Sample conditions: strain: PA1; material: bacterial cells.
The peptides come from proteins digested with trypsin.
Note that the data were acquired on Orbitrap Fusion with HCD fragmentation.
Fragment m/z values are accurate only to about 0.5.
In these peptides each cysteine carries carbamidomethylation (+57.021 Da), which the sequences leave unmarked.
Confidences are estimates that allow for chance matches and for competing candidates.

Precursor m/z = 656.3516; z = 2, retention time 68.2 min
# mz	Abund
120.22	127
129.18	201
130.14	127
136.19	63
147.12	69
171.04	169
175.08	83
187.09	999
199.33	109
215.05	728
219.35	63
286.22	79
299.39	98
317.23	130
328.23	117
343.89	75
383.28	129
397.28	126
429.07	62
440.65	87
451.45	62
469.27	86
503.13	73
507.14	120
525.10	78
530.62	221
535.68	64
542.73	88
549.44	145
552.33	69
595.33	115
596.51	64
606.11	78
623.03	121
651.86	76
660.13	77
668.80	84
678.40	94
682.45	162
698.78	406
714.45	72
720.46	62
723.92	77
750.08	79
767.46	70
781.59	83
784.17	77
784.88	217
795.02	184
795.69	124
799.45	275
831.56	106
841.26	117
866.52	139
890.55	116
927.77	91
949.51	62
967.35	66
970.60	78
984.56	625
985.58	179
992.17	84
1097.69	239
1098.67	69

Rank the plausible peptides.
TLIGQGFYDGLK, probability 0.99

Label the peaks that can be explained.
y1 (147.12); y3 (317.23); y5 (595.33); y7 (799.45); y9 (984.56); y10 (1097.69); y10^2+ (549.44); b2 (215.05); b3 (328.23); y1-H2O (129.18); b6-H2O (552.33); a2 (187.09); imm F (120.22); imm Y (136.19); y9 M+1 (985.58); y10 M+1 (1098.67)

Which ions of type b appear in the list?
b2 and b3.

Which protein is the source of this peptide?
Peptidyl-prolyl cis-trans isomerase (KEC54_26210, A0A1P8QN12), residues 55 to 66; it is shared, with other genes numbering 1.